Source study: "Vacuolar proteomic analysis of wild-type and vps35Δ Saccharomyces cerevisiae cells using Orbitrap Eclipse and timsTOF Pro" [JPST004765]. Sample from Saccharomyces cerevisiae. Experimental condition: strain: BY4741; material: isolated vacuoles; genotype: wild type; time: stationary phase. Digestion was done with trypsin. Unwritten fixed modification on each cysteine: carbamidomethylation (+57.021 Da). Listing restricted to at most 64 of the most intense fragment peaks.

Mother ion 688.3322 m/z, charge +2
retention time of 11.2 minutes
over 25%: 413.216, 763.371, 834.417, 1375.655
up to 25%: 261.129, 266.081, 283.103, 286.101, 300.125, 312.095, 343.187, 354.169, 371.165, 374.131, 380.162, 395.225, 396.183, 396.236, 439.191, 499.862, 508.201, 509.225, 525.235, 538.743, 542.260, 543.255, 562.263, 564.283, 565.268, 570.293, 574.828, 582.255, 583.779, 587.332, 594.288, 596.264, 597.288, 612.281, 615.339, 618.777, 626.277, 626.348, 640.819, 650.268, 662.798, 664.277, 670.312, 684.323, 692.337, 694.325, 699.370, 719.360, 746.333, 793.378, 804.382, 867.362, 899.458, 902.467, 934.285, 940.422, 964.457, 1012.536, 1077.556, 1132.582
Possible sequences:
- NGQLEAAQLM[+15.9949]ER - almost certain, 99%
Modified residues: oxidation on M10; Calculated monoisotopic mass: 1374.6562 Da; Bond coverage: 6 of 11; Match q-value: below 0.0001; From protein: Membrane-anchored lipid-binding protein LAM5 (LAM5, P43560); Residues: 561-572; Neutral mass: 1374.650 Da; Stretches of unproven order: N1-Q3, L9-R12
Labelled peaks:
283.103,b3-NH3
300.125,b3
396.183,b4-NH3
413.216,b4
525.235,b5-NH3
542.260,b5
564.283,y4
594.288,y10-NH3^2
596.264,b6-NH3
684.323,b7
692.337,y5
763.371,y6
834.417,y7
899.458,y8-CH4SO
1012.536,y9-CH4SO
1375.655,precursor